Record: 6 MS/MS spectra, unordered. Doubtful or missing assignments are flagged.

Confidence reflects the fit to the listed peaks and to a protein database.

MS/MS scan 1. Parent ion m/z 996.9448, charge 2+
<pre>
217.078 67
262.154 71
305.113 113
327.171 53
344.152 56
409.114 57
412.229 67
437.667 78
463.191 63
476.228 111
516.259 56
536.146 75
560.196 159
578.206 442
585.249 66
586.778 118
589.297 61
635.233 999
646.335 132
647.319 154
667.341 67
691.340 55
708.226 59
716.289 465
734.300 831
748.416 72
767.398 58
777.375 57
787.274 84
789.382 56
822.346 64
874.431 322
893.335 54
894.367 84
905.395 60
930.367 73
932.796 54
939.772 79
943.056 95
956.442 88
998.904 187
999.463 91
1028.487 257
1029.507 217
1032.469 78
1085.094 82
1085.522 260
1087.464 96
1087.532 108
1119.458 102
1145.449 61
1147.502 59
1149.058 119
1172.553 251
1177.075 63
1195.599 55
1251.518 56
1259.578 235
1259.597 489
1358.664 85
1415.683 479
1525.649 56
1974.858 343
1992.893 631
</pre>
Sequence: [+26.0157]-EGSYDRYLRVDDYC[+57.0215]R
Conf.: less likely
Fragment ions:
<pre>
217.078 67 = n/a
262.154 71 = n/a
305.113 113 = n/a
327.171 53 = n/a
344.152 56 = n/a
409.114 57 = n/a
412.229 67 = n/a
437.667 78 = n/a
463.191 63 = n/a
476.228 111 = n/a
516.259 56 = n/a
536.146 75 = n/a
560.196 159 = b5-H2O
578.206 442 = b5
585.249 66 = n/a
586.778 118 = n/a
589.297 61 = n/a
635.233 999 = n/a
646.335 132 = n/a
647.319 154 = n/a
667.341 67 = n/a
691.340 55 = n/a
708.226 59 = n/a
716.289 465 = b6-H2O
734.300 831 = b6
748.416 72 = n/a
767.398 58 = n/a
777.375 57 = n/a
787.274 84 = n/a
789.382 56 = n/a
822.346 64 = n/a
874.431 322 = n/a
893.335 54 = n/a
894.367 84 = n/a
905.395 60 = n/a
930.367 73 = n/a
932.796 54 = n/a
939.772 79 = n/a
943.056 95 = n/a
956.442 88 = n/a
998.904 187 = n/a
999.463 91 = n/a
1028.487 257 = n/a
1029.507 217 = n/a
1032.469 78 = n/a
1085.094 82 = n/a
1085.522 260 = n/a
1087.464 96 = n/a
1087.532 108 = n/a
1119.458 102 = n/a
1145.449 61 = n/a
1147.502 59 = n/a
1149.058 119 = n/a
1172.553 251 = n/a
1177.075 63 = n/a
1195.599 55 = n/a
1251.518 56 = n/a
1259.578 235 = y9
1259.597 489 = n/a
1358.664 85 = n/a
1415.683 479 = y10
1525.649 56 = n/a
1974.858 343 = n/a
1992.893 631 = n/a
</pre>

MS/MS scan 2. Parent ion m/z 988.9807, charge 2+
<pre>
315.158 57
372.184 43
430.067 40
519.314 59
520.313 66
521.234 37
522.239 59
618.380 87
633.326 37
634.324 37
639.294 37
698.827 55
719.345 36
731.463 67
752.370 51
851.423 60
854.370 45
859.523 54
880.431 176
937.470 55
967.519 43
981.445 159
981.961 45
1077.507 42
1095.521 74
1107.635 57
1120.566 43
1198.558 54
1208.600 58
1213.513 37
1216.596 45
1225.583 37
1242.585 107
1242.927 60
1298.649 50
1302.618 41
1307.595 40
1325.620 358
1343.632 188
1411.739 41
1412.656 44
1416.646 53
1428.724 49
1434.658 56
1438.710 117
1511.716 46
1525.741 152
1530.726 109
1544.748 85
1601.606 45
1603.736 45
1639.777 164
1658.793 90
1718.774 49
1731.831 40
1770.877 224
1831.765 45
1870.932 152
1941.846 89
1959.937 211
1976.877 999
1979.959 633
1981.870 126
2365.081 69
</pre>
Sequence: LQPHEFQGGTFTISNLGM
Conf.: highly likely
Fragment ions:
<pre>
315.158 57 = n/a
372.184 43 = internal SNLG
430.067 40 = n/a
519.314 59 = n/a
520.313 66 = n/a
521.234 37 = y5
522.239 59 = n/a
618.380 87 = n/a
633.326 37 = n/a
634.324 37 = y6
639.294 37 = n/a
698.827 55 = n/a
719.345 36 = n/a
731.463 67 = n/a
752.370 51 = b6
851.423 60 = n/a
854.370 45 = n/a
859.523 54 = n/a
880.431 176 = b7
937.470 55 = n/a
967.519 43 = n/a
981.445 159 = n/a
981.961 45 = n/a
1077.507 42 = b10-H2O
1095.521 74 = b10
1107.635 57 = n/a
1120.566 43 = n/a
1198.558 54 = n/a
1208.600 58 = n/a
1213.513 37 = n/a
1216.596 45 = n/a
1225.583 37 = y12
1242.585 107 = b11
1242.927 60 = n/a
1298.649 50 = n/a
1302.618 41 = n/a
1307.595 40 = n/a
1325.620 358 = b12-H2O
1343.632 188 = b12
1411.739 41 = n/a
1412.656 44 = n/a
1416.646 53 = n/a
1428.724 49 = n/a
1434.658 56 = n/a
1438.710 117 = b13-H2O
1511.716 46 = n/a
1525.741 152 = b14-H2O
1530.726 109 = n/a
1544.748 85 = n/a
1601.606 45 = n/a
1603.736 45 = n/a
1639.777 164 = b15-H2O
1658.793 90 = n/a
1718.774 49 = y16-NH3
1731.831 40 = n/a
1770.877 224 = b16
1831.765 45 = n/a
1870.932 152 = n/a
1941.846 89 = n/a
1959.937 211 = n/a
1976.877 999 = n/a
1979.959 633 = n/a
1981.870 126 = n/a
2365.081 69 = n/a
</pre>

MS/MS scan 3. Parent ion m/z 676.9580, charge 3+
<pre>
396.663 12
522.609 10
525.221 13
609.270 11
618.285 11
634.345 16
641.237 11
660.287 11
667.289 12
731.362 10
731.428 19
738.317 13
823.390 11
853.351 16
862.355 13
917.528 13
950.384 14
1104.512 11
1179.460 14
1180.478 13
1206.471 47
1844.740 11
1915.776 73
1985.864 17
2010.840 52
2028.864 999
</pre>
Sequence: IASEMAHEAVELTSSEMR with a calcium ion in place of two protons (+37.947 Da); the site is not settled
Conf.: about even
Fragment ions:
<pre>
396.663 12 = n/a
522.609 10 = n/a
525.221 13 = n/a
609.270 11 = y5
618.285 11 = n/a
634.345 16 = n/a
641.237 11 = b6
660.287 11 = b12^2+
667.289 12 = n/a
731.362 10 = n/a
731.428 19 = n/a
738.317 13 = n/a
823.390 11 = y7
853.351 16 = b16-H2O^2+
862.355 13 = b16^2+
917.528 13 = n/a
950.384 14 = n/a
1104.512 11 = n/a
1179.460 14 = n/a
1180.478 13 = n/a
1206.471 47 = b11
1844.740 11 = y16
1915.776 73 = y17
1985.864 17 = n/a
2010.840 52 = n/a
2028.864 999 = precursor
</pre>

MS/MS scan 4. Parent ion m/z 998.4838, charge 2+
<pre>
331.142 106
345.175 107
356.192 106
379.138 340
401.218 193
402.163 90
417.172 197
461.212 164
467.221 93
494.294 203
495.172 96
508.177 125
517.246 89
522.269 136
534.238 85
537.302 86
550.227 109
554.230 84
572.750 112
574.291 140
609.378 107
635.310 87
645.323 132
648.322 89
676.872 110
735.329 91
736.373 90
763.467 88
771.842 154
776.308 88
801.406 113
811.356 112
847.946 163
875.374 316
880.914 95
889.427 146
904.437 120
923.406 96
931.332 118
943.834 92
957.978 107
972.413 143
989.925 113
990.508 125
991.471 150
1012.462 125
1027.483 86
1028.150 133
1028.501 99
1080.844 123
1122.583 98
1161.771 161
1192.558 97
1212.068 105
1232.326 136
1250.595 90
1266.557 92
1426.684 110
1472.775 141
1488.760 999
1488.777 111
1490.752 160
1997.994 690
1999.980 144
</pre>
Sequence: AFC[+57.0215]EPGNVENN[+0.9840]GVLSFIK
Conf.: more likely than not
Not ruled out: AFC[+57.0215]EPGNVEN[+0.9840]NGVLSFIK - less likely
These differ only in where the modification sits.
Fragment ions, taking the likeliest candidate:
<pre>
331.142 106 = n/a
345.175 107 = n/a
356.192 106 = n/a
379.138 340 = b3
401.218 193 = n/a
402.163 90 = n/a
417.172 197 = n/a
461.212 164 = n/a
467.221 93 = n/a
494.294 203 = y4
495.172 96 = n/a
508.177 125 = b4
517.246 89 = n/a
522.269 136 = n/a
534.238 85 = n/a
537.302 86 = n/a
550.227 109 = n/a
554.230 84 = n/a
572.750 112 = n/a
574.291 140 = n/a
609.378 107 = n/a
635.310 87 = n/a
645.323 132 = n/a
648.322 89 = n/a
676.872 110 = n/a
735.329 91 = n/a
736.373 90 = y14-NH3^2+
763.467 88 = y7
771.842 154 = n/a
776.308 88 = b7
801.406 113 = n/a
811.356 112 = n/a
847.946 163 = n/a
875.374 316 = b8
880.914 95 = y16-NH3^2+
889.427 146 = y16^2+
904.437 120 = n/a
923.406 96 = n/a
931.332 118 = n/a
943.834 92 = n/a
957.978 107 = n/a
972.413 143 = n/a
989.925 113 = n/a
990.508 125 = n/a
991.471 150 = n/a
1012.462 125 = n/a
1027.483 86 = n/a
1028.150 133 = n/a
1028.501 99 = n/a
1080.844 123 = n/a
1122.583 98 = n/a
1161.771 161 = n/a
1192.558 97 = n/a
1212.068 105 = n/a
1232.326 136 = n/a
1250.595 90 = n/a
1266.557 92 = n/a
1426.684 110 = n/a
1472.775 141 = n/a
1488.760 999 = n/a
1488.777 111 = y14
1490.752 160 = n/a
1997.994 690 = n/a
1999.980 144 = n/a
</pre>

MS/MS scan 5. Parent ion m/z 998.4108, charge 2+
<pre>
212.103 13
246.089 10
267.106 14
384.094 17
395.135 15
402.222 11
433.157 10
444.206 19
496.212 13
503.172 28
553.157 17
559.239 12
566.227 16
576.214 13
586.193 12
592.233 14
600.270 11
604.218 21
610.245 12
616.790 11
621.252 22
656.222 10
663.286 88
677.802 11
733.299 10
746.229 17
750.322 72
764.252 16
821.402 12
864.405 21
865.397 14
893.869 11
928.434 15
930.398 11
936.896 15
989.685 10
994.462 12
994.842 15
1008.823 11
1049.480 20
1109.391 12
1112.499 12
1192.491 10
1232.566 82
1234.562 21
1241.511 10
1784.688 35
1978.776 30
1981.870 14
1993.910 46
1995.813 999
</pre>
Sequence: PNMC[+57.0215]TC[+57.0215]PSGQISPSC[+57.0215]GSR
Conf.: highly likely
Fragment ions:
<pre>
212.103 13 = b2
246.089 10 = n/a
267.106 14 = n/a
384.094 17 = n/a
395.135 15 = n/a
402.222 11 = n/a
433.157 10 = n/a
444.206 19 = n/a
496.212 13 = n/a
503.172 28 = b4
553.157 17 = internal MC[+57.0215]TC[+57.0215]
559.239 12 = n/a
566.227 16 = y5
576.214 13 = n/a
586.193 12 = n/a
592.233 14 = n/a
600.270 11 = n/a
604.218 21 = b5
610.245 12 = n/a
616.790 11 = y12^2+
621.252 22 = n/a
656.222 10 = n/a
663.286 88 = y6
677.802 11 = n/a
733.299 10 = y7-NH3
746.229 17 = b6-H2O
750.322 72 = y7
764.252 16 = b6
821.402 12 = n/a
864.405 21 = n/a
865.397 14 = n/a
893.869 11 = n/a
928.434 15 = n/a
930.398 11 = n/a
936.896 15 = n/a
989.685 10 = n/a
994.462 12 = n/a
994.842 15 = n/a
1008.823 11 = n/a
1049.480 20 = n/a
1109.391 12 = n/a
1112.499 12 = n/a
1192.491 10 = n/a
1232.566 82 = y12
1234.562 21 = n/a
1241.511 10 = n/a
1784.688 35 = y16
1978.776 30 = n/a
1981.870 14 = n/a
1993.910 46 = n/a
1995.813 999 = precursor
</pre>

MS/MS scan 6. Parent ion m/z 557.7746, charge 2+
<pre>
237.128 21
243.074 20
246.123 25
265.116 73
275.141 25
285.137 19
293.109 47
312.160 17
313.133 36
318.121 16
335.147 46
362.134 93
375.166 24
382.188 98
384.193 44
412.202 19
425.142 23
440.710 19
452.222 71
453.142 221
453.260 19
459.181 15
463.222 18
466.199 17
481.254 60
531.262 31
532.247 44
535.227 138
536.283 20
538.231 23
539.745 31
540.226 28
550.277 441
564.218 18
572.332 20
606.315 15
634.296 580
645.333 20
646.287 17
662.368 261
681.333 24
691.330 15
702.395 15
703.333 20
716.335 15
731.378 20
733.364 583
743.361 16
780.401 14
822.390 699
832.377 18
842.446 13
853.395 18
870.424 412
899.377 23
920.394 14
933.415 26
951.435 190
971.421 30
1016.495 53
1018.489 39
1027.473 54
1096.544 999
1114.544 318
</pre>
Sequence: unknown

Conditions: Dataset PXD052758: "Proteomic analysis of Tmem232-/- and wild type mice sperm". Organism(s): Mus musculus. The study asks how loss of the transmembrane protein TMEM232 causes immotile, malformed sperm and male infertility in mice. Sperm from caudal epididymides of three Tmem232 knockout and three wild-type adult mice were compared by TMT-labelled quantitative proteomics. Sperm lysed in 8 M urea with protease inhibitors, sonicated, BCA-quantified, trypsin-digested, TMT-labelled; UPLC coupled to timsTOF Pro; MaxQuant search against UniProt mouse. Proteolysis was carried out with trypsin. What were the spectra measured on? timsTOF Pro. Multiply charged fragments may be listed at their singly charged m/z, since the data were charge-deconvoluted.